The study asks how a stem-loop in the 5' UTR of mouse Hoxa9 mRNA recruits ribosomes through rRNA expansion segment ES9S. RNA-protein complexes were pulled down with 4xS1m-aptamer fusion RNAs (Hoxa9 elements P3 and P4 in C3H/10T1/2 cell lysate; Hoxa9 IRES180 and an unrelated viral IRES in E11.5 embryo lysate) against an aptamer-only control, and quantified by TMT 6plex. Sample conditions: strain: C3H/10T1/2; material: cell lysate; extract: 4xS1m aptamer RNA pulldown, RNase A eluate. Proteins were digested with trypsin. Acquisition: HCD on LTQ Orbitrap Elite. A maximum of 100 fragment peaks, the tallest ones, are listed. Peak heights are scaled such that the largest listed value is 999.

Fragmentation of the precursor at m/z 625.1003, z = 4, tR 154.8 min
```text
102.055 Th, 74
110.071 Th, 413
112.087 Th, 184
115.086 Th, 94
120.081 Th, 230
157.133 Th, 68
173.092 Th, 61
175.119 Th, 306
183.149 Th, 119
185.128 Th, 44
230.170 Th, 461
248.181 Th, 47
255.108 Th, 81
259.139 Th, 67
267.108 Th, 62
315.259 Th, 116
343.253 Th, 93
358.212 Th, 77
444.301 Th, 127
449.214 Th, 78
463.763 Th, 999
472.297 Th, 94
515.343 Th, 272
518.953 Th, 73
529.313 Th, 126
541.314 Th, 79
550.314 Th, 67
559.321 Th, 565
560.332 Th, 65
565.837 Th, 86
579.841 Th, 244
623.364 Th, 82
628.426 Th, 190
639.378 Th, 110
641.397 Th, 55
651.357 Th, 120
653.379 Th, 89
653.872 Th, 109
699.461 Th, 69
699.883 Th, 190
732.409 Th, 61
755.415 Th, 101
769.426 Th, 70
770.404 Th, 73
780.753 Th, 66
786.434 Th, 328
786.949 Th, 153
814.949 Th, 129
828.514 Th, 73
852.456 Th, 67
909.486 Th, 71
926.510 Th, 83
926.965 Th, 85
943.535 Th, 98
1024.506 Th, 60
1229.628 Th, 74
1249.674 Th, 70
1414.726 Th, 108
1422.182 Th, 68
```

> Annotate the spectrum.
175.12: y1+ +R | 559.32: y5+ | 358.21: y6++ +R | 926.51: y9+ +GPG | 463.76: y9++ | 651.36: y12++ +LFD | 699.88: y13++ +P | 518.95: y14+++ +R | 343.25: b1+ +(+229.16)-L | 444.30: b2+ +T | 515.34: b3+ +A | 628.43: b4+ +L | 699.46: b5+ +A | 828.51: b6+ +E | 943.54: b7+ +D | 550.31: b8++ +R | 786.43: b12++ | 814.95: b13++ +G | 259.14: y2-NH3+ | 541.31: y5-H2O+ | 755.42: y7-NH3+ | 852.46: y8-NH3+ | 909.49: y9-NH3+ | 1024.51: y10-NH3+ | 769.43: y14-NH3++ | 926.97: y17-NH3++ | 315.26: a1+ | 157.13: AL-CO internal | 173.09: TA internal | 185.13: AL internal | 102.06: imm. E | 112.09: imm. R-NH3 | 120.08: imm. F | 230.17: cleaved tag

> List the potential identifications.
(+229.16)-LTALAEDRPLFDGPGRPSVTR (99%)

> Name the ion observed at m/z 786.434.
The signal at m/z 786.434 is annotated b12++: the first 12 residues (LTALAEDRPLFD), charge 2+.

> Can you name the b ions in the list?
b1, b2, b3, b4, b5, b6, b7, b8, b12 and b13.